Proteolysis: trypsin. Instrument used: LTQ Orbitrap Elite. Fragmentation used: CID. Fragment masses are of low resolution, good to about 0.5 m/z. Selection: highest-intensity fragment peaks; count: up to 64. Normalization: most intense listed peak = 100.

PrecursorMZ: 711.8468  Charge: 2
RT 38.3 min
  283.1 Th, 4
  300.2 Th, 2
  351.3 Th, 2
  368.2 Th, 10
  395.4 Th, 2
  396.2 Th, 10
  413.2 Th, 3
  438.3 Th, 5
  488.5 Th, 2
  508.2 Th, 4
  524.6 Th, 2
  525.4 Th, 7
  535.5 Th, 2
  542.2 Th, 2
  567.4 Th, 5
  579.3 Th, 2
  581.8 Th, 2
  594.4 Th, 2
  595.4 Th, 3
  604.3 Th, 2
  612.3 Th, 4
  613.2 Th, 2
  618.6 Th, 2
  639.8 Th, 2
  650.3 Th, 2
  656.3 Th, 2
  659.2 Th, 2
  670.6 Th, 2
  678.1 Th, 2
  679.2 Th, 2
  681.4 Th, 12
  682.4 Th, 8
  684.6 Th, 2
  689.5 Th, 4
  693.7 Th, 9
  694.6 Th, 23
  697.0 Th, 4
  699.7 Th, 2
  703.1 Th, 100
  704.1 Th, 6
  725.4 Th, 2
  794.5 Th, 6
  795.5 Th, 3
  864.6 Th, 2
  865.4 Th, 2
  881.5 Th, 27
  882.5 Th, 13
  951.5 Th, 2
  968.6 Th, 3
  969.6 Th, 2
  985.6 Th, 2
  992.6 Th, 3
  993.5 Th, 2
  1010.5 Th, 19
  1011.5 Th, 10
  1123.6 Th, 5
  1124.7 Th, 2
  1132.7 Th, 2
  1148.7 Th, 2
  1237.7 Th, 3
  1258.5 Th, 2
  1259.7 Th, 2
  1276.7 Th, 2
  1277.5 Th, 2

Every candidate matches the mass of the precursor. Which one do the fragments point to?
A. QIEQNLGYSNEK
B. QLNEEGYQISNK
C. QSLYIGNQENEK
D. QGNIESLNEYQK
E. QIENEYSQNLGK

Best fit: D
b and y ions that find a matching peak: 3 for A, 1 for B, 2 for C, 14 for D and 3 for E.

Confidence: 99%
Peak labels: p-H2O++ at 703.1, y(7) at 881.5, y(8) at 1010.5, y(7) 13C at 882.5, y(5) at 681.4, y(8) 13C at 1011.5, b(4)-NH3 at 396.2, b(5)-NH3 at 525.4, y(6) at 794.5, y(4) at 567.4, y(3) at 438.3, y(9) at 1123.6, b(6)-NH3 at 612.3, b(3)-NH3 at 283.1, y(10) at 1237.7, y(6) 13C at 795.5, b(9)-NH3 at 968.6, y(8)-H2O at 992.6, b(4) at 413.2, y(9) 13C at 1124.7, b(3) at 300.2, b(5) at 542.2, b(6)-NH3 13C at 613.2, b(9)-NH3 13C at 969.6